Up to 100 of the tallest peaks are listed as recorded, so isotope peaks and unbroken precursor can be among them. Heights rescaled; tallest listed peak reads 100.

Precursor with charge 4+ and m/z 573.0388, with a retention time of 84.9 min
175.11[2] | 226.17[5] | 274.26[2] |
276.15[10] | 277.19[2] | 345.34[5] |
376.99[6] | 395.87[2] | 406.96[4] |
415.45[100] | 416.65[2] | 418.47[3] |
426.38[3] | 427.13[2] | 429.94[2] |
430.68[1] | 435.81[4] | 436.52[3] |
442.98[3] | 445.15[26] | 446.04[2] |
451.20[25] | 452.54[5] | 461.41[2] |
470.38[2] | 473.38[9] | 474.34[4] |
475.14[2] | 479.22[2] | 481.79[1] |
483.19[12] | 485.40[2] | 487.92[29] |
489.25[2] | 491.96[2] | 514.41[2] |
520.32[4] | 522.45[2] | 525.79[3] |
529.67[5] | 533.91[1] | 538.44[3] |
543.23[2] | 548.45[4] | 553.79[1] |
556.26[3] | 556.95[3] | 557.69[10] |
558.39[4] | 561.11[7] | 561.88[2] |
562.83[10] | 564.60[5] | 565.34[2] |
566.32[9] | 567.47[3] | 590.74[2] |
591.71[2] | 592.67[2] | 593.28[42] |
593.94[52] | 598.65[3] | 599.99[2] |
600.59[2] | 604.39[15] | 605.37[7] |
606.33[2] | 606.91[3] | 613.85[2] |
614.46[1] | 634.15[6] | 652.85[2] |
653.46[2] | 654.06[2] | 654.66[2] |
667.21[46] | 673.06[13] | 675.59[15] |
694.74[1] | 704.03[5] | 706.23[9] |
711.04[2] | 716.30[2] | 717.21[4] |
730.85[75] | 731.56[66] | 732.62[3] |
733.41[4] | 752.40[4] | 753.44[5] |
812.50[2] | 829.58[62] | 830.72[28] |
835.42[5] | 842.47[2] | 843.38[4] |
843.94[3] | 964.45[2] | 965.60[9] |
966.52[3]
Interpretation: [TMTpro]-HWNEWGAFQPQMQAVR, 99%
Modified residues: a TMTpro tag on the N-terminus; Chemical formula: C98[13C]7H150N28[15N]2O26S; Monoisotopic mass: 2288.1234 Da; Precursor error: +1.2 ppm; Cleavages seen: 8 of 15; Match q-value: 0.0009; Neutral mass: 2288.126 Da; Residues whose order the peaks leave open: H1-G6, P10-Q11, V15-R16
Explained peaks:
m/z 274.26: y2
m/z 345.34: y3
m/z 473.38: y4
m/z 604.39: y5
m/z 829.58: y7
m/z 415.45: y7(2+)
m/z 557.69: b6(2+)
m/z 593.28: b7(2+)
m/z 667.21: b8(2+)
m/z 730.85: b9(2+)
m/z 474.34: y4 iso1
m/z 605.37: y5 iso1
m/z 830.72: y7 iso1

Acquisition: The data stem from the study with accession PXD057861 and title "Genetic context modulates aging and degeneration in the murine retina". Sample species: Mus musculus. Digestion: trypsin. The fragmentation method was CID, and the measurements were made on Orbitrap Eclipse. Expect fragment mass errors of up to 0.5 m/z.